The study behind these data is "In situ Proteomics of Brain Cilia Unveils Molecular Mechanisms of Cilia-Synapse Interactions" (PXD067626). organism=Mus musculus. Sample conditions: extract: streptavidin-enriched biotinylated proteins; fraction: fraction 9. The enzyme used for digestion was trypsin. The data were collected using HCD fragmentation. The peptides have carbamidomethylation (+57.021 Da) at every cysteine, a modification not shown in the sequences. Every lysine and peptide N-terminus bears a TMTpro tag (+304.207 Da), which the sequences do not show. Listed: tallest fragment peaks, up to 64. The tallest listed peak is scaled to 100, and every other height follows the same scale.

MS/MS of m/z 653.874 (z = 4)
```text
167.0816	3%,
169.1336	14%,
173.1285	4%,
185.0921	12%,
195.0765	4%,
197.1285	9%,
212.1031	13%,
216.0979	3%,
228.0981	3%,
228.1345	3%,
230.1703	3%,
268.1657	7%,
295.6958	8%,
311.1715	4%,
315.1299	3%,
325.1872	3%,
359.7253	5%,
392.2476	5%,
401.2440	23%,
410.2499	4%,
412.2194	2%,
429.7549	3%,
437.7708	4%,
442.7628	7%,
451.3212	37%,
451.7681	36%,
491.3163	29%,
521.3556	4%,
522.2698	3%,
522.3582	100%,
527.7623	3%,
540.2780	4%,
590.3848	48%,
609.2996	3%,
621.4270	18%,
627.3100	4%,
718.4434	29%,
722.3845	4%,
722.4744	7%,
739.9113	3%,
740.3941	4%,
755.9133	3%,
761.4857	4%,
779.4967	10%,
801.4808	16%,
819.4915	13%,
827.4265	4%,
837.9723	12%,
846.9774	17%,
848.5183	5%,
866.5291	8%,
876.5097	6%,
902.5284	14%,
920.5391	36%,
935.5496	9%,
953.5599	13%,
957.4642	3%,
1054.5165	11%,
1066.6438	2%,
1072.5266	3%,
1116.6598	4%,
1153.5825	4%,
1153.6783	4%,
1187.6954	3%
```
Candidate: SVVQTTPVAGSQSLSSGTVAK [99%]
Modified residues: only the fixed ones; Monoisotopic mass: 2611.4678 Da; Share of listed intensity explained: 71%; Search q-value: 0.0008; Protein: Serine/arginine repetitive matrix protein 2 (Srrm2, Q8BTI8); Position in protein: 2416-2436; Precursor neutral mass: 2611.467 Da; Order not shown by the fragments: P7-V8, G10-Q12
Identified fragments:
169.1336	internal PV-CO
197.1285	internal PV
216.0979	internal SQ
228.1345	internal VQ
268.1657	internal PVA
325.1872	internal PVAG
392.2476	b1
412.2194	internal PVAGS
451.3212	y1
491.3163	b2
522.3582	y2
540.2780	internal PVAGSQ
590.3848	b3
621.4270	y3
718.4434	b4
722.4744	y4
739.9113	y13-H2O^2+
761.4857	y5-H2O
779.4967	y5
801.4808	b5-H2O
819.4915	b5
837.9723	y15-H2O^2+
846.9774	y15^2+
848.5183	y6-H2O
866.5291	y6
902.5284	b6-H2O
920.5391	b6
935.5496	y7-H2O
953.5599	y7
1066.6438	y8
1116.6598	b8
1153.6783	y9
1187.6954	b9